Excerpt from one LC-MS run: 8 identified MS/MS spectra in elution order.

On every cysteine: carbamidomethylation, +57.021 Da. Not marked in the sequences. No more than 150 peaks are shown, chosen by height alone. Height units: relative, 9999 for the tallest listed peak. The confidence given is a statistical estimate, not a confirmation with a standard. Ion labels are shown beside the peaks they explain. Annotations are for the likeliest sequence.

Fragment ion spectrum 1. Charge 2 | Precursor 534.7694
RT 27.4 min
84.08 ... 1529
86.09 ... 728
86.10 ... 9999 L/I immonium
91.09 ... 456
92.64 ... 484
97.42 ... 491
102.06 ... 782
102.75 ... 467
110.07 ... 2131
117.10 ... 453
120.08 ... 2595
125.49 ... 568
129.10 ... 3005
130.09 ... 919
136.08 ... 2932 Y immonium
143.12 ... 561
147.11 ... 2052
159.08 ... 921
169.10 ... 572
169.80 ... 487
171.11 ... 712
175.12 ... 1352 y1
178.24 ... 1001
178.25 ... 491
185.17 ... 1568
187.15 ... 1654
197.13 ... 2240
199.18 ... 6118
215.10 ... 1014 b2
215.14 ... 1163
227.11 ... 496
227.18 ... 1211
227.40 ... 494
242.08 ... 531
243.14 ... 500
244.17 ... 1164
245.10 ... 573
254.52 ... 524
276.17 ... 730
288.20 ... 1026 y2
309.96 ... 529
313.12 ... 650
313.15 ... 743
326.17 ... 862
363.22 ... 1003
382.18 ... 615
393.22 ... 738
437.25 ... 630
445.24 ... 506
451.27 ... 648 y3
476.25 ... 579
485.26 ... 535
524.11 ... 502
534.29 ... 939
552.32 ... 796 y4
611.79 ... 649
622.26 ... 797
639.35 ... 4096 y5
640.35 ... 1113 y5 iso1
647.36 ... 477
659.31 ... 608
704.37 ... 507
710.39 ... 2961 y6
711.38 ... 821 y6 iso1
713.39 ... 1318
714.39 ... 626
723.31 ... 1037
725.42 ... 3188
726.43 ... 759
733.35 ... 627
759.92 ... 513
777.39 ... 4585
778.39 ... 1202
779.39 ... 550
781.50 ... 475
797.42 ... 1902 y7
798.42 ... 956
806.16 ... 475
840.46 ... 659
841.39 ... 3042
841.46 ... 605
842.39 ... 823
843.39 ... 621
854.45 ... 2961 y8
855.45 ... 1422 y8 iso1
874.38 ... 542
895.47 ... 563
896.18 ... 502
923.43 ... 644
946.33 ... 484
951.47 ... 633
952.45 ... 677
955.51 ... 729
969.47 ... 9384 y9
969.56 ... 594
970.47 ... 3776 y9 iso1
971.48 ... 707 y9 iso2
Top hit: VDGSASTYLR
Posterior probability: 0.99
Matched intensity: 37%

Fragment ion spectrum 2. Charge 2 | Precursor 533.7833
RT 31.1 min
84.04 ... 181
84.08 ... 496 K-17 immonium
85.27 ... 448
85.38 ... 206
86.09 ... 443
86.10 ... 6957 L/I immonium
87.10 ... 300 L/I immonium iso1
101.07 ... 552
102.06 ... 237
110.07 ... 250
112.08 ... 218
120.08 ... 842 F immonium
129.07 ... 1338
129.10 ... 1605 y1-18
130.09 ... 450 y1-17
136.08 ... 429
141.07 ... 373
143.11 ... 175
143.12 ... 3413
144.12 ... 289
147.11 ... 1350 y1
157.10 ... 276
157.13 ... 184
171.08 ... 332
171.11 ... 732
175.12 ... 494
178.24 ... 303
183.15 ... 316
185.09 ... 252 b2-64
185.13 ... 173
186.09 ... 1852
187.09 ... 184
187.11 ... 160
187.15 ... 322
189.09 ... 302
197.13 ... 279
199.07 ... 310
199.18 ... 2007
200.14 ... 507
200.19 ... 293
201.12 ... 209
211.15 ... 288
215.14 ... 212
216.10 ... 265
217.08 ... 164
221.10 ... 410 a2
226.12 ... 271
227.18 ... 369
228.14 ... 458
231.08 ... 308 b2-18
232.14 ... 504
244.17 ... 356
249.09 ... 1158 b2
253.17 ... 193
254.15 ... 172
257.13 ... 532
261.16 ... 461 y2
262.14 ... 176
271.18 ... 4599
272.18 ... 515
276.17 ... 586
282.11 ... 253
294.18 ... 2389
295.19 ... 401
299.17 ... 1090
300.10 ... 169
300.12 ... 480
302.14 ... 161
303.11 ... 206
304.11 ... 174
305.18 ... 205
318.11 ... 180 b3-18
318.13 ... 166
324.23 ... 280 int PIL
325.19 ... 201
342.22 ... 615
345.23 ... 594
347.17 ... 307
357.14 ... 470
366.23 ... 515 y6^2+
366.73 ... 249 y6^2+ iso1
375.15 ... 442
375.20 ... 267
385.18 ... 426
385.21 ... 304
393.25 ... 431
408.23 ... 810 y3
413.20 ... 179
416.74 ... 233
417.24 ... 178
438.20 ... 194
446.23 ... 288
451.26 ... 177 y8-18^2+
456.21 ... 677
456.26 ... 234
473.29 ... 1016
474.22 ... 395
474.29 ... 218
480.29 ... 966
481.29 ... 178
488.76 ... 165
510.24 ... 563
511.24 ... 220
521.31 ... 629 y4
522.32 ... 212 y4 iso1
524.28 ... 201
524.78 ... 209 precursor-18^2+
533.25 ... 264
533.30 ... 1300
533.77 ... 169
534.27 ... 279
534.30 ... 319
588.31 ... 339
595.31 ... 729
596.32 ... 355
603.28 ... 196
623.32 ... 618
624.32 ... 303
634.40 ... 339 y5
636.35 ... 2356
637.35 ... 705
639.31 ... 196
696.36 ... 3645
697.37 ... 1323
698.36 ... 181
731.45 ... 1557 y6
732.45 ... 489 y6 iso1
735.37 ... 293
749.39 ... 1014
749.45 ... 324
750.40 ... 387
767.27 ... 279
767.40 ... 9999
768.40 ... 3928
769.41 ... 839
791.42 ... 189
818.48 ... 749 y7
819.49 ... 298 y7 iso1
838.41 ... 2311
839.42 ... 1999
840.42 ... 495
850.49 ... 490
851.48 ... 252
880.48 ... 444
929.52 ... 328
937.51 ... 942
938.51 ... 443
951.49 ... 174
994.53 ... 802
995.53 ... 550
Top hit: M[+15.9949]TSPILFNK
Posterior probability: 0.99
Matched intensity: 20%
Probably mixed in: LISQLYGDR/2 at m/z 532.79, with y1 175.12; b2 227.18; y3 347.17; y4 510.24; y5 623.32; y7 838.41; y8 951.49

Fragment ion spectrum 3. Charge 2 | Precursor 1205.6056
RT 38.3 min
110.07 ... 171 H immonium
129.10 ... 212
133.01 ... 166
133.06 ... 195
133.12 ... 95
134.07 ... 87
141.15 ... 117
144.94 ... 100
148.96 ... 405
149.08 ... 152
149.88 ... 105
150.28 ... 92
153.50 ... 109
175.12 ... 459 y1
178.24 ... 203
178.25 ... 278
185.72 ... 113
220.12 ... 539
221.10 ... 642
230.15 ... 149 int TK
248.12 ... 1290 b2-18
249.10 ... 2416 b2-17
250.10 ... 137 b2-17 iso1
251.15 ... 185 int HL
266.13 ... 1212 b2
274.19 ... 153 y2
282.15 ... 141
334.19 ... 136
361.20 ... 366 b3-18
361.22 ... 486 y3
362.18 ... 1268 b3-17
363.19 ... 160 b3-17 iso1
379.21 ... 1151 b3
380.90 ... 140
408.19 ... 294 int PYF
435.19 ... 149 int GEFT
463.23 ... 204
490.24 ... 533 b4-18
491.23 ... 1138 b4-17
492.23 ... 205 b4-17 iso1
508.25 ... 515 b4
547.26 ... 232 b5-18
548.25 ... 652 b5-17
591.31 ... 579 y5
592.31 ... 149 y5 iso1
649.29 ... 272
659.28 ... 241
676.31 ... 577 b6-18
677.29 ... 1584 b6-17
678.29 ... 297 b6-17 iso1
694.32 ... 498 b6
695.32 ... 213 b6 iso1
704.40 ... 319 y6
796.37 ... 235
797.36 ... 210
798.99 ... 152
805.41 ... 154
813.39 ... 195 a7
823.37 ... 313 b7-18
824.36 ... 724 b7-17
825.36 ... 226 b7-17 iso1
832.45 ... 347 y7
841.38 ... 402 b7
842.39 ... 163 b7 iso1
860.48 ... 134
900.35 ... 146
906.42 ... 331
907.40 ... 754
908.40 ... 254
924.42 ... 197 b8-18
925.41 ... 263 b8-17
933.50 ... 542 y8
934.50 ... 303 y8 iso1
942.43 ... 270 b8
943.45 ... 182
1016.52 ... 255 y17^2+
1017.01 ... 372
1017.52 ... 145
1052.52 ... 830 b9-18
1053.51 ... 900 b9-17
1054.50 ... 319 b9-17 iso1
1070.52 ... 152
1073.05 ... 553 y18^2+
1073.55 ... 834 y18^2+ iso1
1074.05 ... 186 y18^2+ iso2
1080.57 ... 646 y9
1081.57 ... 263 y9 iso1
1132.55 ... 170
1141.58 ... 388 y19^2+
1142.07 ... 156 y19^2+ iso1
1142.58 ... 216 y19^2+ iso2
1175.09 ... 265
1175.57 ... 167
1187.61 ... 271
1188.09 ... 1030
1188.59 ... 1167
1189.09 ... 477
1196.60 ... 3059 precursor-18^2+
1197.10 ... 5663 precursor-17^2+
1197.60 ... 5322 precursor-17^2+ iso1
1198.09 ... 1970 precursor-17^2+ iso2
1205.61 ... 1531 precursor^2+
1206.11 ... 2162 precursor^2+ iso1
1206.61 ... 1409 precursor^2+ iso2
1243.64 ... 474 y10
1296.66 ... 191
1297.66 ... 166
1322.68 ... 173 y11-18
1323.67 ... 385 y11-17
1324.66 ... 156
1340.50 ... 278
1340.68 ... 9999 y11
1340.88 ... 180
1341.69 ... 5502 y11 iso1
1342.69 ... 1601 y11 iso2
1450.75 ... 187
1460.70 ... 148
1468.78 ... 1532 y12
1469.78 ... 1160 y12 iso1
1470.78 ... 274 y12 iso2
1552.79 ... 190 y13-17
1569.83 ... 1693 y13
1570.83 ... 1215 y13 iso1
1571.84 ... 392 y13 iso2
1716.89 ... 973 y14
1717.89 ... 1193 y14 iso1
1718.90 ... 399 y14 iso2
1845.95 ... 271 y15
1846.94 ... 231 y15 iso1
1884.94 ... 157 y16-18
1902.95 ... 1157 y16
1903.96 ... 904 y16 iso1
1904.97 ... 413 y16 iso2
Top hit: QHLEGEFTKPYFTQLTESVR
Posterior probability: 0.99
Matched intensity: 86%
Species: Prevotella intermedia

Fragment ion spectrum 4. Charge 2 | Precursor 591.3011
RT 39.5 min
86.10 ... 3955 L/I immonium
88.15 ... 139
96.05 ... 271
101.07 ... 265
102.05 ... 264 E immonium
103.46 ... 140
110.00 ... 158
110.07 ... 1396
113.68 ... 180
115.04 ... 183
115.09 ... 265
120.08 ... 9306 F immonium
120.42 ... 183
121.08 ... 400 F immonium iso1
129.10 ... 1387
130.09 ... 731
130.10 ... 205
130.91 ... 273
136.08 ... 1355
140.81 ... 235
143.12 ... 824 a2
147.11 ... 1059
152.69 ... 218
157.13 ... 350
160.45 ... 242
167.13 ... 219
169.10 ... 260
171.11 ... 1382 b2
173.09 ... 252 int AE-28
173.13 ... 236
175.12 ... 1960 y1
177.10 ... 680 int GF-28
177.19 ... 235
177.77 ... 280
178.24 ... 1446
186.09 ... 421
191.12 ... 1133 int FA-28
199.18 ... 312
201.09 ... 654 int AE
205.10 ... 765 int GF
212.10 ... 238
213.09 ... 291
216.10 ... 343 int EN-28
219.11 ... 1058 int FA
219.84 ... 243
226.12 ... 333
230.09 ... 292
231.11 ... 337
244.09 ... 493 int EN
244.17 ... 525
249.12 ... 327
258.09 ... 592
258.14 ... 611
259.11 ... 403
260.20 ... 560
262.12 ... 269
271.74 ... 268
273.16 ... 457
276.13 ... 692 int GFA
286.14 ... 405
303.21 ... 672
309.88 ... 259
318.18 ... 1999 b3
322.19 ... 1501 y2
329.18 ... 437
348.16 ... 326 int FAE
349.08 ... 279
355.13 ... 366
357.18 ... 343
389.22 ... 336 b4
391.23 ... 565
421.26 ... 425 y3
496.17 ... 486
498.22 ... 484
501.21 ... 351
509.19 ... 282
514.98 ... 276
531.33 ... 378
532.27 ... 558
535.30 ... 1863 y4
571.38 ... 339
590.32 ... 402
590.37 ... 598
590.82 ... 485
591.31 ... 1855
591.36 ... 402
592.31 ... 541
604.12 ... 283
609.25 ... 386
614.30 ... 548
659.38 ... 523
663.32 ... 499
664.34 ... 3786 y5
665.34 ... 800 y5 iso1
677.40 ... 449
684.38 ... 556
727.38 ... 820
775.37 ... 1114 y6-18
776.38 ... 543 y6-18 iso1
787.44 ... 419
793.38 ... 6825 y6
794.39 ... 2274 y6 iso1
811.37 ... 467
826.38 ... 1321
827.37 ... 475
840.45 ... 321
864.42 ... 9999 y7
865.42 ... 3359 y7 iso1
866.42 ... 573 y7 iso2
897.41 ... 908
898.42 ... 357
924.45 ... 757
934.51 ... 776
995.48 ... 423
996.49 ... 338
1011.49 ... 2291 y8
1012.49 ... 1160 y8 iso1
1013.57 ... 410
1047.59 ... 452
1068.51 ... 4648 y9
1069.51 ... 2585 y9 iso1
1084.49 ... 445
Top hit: LGFAEENVFR
Posterior probability: 0.99
Matched intensity: 63%
Probably mixed in: YHEALLIFQQLDKR/3 at m/z 591.99, with y2 303.21; b4 501.21; y4 531.33; b5 614.30; y5 659.38; b6 727.38; y6 787.44; y7 934.51; y8 1047.59

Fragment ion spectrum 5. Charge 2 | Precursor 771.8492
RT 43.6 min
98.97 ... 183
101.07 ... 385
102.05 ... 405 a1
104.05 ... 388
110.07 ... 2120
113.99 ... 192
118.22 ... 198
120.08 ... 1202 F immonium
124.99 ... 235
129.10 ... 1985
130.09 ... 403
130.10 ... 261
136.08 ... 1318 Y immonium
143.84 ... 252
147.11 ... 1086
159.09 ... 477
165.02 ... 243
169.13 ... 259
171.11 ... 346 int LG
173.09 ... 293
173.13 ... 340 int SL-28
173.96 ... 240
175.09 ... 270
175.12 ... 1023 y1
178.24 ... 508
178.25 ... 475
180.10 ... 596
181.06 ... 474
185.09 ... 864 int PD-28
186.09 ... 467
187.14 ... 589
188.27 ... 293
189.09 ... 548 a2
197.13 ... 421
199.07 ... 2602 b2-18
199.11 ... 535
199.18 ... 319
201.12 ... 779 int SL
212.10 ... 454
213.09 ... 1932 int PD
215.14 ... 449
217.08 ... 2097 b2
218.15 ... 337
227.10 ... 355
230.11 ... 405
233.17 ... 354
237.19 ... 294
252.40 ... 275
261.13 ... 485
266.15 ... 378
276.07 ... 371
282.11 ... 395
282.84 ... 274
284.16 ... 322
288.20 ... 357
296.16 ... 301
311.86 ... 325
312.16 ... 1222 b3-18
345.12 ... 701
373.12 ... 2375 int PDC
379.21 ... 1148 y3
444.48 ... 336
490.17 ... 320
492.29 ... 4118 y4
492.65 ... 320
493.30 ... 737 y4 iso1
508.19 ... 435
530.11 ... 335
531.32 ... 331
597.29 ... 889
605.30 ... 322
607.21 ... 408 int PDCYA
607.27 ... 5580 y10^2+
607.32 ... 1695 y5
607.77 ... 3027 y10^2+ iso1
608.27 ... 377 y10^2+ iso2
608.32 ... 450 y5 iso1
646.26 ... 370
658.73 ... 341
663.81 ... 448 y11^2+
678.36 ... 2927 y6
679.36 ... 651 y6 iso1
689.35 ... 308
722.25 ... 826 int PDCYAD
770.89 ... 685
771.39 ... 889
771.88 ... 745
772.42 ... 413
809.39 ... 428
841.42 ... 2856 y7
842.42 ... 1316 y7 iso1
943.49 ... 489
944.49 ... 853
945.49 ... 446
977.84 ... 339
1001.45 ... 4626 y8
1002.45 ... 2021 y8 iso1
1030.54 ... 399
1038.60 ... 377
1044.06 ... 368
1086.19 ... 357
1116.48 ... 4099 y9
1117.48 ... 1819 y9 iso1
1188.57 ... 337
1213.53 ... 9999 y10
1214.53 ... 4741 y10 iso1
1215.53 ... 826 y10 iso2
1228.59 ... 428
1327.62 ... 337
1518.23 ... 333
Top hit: ESLPDCYADLGFR
Posterior probability: 0.99
Matched intensity: 68%

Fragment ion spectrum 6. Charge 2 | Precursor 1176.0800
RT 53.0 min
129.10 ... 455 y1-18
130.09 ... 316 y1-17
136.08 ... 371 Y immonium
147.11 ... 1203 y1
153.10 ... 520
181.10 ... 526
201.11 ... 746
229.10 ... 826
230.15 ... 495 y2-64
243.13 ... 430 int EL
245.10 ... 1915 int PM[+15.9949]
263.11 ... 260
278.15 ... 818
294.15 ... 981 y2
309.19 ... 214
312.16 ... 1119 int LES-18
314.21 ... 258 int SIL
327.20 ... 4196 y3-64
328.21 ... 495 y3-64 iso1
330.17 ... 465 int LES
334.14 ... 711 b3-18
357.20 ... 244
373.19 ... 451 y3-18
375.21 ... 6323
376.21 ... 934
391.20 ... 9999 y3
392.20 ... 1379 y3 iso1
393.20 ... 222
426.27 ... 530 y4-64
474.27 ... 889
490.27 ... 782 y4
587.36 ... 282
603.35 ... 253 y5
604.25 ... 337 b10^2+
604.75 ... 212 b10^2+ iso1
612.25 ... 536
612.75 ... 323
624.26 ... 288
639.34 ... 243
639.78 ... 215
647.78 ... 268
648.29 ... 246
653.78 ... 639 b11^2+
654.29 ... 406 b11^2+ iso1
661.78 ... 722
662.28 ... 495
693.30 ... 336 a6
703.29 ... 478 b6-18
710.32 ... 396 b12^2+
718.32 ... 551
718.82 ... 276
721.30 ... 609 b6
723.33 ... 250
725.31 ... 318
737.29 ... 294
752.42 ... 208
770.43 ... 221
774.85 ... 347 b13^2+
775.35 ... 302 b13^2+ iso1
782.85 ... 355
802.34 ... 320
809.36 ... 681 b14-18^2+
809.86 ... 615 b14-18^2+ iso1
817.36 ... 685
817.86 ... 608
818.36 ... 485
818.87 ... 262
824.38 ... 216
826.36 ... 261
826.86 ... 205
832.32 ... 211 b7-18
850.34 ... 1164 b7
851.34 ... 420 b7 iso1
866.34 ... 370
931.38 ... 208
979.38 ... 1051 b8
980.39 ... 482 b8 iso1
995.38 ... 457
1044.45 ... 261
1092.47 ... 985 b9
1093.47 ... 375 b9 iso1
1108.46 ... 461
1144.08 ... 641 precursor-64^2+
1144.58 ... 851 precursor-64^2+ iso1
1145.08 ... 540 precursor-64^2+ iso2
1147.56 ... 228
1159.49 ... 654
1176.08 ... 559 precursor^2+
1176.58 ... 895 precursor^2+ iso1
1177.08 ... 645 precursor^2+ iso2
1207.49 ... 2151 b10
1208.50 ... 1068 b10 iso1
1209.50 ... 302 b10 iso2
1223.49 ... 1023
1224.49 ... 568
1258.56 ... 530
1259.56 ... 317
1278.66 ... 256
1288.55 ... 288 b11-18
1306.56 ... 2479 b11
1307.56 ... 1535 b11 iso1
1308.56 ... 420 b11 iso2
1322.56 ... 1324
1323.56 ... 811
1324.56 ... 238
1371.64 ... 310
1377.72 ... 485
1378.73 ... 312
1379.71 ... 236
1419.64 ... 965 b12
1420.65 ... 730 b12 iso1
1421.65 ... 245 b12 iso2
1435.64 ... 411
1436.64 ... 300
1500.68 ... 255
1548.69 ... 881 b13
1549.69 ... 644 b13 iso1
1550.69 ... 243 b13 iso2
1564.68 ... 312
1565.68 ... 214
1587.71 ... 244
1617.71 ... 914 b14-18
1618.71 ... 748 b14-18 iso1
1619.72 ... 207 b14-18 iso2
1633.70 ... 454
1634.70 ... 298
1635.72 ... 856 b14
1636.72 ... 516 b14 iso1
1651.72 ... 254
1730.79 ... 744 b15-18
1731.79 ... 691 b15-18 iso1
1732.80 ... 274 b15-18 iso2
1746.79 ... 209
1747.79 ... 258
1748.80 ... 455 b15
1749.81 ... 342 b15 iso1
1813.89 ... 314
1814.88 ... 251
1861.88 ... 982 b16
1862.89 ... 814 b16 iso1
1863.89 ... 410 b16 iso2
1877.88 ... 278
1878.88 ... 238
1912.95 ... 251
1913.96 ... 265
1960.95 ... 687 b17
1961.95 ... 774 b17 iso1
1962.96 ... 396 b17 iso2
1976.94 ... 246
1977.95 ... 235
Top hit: YSTMTHEELDVLESILVPM[+15.9949]K
Posterior probability: 0.99
Matched intensity: 64%

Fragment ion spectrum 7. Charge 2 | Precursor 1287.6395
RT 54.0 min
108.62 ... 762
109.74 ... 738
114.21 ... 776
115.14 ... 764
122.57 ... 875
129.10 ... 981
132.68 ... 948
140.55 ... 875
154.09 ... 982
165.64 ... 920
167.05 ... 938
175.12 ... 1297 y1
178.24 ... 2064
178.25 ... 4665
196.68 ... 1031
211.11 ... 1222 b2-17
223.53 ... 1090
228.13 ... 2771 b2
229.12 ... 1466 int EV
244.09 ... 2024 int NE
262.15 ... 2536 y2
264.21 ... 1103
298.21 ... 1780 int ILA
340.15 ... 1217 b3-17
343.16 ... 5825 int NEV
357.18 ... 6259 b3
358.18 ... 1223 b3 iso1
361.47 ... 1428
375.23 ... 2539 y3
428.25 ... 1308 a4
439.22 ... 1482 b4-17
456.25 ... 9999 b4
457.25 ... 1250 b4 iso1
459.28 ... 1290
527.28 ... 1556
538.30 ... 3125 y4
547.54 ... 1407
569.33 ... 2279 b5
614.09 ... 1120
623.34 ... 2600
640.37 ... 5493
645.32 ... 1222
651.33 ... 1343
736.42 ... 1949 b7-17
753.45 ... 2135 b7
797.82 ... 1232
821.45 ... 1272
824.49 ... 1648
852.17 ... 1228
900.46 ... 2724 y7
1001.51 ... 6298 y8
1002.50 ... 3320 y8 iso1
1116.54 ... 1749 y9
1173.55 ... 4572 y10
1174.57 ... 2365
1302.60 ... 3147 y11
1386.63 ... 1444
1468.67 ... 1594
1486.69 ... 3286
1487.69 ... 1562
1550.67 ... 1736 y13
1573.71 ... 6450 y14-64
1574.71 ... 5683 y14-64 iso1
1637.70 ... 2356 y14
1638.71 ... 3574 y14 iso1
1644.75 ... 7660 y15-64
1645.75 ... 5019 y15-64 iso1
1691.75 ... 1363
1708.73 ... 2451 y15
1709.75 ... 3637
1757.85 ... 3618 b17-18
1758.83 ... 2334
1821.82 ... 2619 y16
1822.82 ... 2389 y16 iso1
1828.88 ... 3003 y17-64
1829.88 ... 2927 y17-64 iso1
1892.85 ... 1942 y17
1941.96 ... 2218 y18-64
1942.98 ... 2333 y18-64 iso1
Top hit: INEVILALASTM[+15.9949]EGDTTNFYISR
Posterior probability: 0.99
Matched intensity: 69%
Species: Prevotella intermedia

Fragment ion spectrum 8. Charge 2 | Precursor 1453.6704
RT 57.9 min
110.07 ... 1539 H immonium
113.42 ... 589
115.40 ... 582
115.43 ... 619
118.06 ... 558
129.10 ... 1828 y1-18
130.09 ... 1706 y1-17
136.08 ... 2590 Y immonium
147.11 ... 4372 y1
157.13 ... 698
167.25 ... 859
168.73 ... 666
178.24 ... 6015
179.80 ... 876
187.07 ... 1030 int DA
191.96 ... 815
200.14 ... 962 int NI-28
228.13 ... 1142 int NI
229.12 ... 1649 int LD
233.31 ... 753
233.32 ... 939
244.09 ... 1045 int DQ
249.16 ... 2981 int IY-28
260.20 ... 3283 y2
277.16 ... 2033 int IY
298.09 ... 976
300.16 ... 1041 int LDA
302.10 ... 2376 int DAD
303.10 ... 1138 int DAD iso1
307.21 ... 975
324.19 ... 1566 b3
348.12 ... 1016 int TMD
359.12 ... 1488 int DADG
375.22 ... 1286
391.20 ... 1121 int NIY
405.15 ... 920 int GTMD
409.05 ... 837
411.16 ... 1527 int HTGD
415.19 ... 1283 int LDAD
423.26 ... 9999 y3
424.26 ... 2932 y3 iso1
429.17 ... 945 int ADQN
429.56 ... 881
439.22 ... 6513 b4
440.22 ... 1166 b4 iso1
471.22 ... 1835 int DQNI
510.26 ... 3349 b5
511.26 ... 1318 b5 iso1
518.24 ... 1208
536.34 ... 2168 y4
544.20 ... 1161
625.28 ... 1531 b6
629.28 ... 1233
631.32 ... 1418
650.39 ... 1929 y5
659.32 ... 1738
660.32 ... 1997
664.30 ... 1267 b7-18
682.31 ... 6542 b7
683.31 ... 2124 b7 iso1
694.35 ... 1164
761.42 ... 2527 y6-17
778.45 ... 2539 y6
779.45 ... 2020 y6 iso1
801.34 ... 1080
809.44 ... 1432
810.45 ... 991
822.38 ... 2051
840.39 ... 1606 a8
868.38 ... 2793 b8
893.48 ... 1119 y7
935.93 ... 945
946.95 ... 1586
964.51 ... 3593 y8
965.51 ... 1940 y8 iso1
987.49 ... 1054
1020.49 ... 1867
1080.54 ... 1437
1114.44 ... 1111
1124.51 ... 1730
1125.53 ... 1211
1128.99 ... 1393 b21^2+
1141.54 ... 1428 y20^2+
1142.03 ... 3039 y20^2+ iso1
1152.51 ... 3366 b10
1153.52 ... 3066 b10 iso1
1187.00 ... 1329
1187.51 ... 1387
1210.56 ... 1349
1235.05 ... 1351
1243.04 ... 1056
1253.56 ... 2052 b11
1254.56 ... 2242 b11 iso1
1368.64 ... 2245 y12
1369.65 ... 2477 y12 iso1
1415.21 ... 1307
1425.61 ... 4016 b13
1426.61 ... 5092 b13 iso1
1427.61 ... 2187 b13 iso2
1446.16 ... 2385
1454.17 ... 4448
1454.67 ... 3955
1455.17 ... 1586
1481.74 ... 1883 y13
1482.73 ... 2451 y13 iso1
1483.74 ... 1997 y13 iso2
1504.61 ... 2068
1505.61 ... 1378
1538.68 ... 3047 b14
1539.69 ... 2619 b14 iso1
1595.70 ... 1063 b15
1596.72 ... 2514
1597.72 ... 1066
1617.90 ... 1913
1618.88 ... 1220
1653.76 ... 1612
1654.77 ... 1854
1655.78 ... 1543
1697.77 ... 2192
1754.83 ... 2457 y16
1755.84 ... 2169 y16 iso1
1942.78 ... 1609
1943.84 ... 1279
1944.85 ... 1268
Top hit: [-17.0265]-QVLDADGWFHTGDLGTMDADQNIYIK
Posterior probability: 0.99
Matched intensity: 64%

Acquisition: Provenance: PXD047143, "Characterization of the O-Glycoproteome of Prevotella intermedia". The biological source of the sample is Prevotella intermedia ATCC 25611 = DSM 20706. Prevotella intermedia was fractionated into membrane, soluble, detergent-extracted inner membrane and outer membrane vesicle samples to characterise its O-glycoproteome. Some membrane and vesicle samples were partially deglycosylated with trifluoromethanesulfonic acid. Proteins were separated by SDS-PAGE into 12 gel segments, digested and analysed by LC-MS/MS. Sample details: strain: ATCC 25611. Enzymatic digestion was performed using trypsin. Precursors were fragmented using HCD; instrument: Orbitrap Fusion Lumos.